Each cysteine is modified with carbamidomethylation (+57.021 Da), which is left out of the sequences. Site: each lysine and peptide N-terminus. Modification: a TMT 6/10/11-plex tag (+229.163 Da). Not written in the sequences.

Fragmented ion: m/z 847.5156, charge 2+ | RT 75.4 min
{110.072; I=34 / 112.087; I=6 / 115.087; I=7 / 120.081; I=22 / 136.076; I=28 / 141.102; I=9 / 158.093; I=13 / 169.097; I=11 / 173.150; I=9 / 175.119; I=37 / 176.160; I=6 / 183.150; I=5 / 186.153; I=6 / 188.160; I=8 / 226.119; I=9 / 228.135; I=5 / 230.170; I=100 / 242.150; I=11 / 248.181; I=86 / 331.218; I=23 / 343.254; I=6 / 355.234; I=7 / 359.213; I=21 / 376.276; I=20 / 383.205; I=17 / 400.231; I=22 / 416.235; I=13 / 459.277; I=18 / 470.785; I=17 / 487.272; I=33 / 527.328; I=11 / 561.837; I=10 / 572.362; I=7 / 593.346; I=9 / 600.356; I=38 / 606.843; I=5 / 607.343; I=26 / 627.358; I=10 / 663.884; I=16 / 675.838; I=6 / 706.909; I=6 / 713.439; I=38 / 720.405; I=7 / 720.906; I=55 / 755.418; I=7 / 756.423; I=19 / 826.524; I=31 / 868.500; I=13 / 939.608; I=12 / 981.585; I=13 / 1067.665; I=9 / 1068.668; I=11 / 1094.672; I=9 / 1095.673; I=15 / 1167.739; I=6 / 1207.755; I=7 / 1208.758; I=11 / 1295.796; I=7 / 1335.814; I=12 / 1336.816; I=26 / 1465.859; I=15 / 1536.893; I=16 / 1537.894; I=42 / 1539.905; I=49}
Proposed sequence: EGALLLLQVQPAGR (0.99)
PTMs: only the fixed ones | Elemental formula: C73[13C]4H133N20[15N]O21 | Backbone bonds with an ion: 10 of 13 | Protein: Methionyl-tRNA formyltransferase (fmt, Q31LC9) | Location: 292-305 | Order not fixed by the main ion series: V9-Q10, P11-G13
Annotation: 175.119 y1, 400.231 y4, 627.358 y6, 755.418 y7, 868.500 y8, 981.585 y9, 1094.672 y10, 1207.755 y11, 1335.814 y13, 359.213 b1, 416.235 b2, 487.272 b3, 600.356 b4, 713.439 b5, 826.524 b6, 939.608 b7, 1067.665 b8, 158.093 y1-NH3, 383.205 y4-NH3, 331.218 a1, 459.277 a3, 572.362 a4, 226.119 internal PAG, 242.150 internal GAL, 355.234 internal LLQ, 112.087 imm. R-NH3, 230.170 tag ion, 1068.668 b8 M+1

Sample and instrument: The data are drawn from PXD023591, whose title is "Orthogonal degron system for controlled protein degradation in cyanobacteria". The origin of the sample is Synechococcus elongatus PCC 7942 = FACHB-805. Sample details: strain: PCC 7942; method: TMT labelling, nanoLC-MS/MS Q Exactive HF-X, HCD DDA; mixed conditions: uninduced, 2 h induced, 4 h induced degron system (3 replicates each). Digestion was done with trypsin.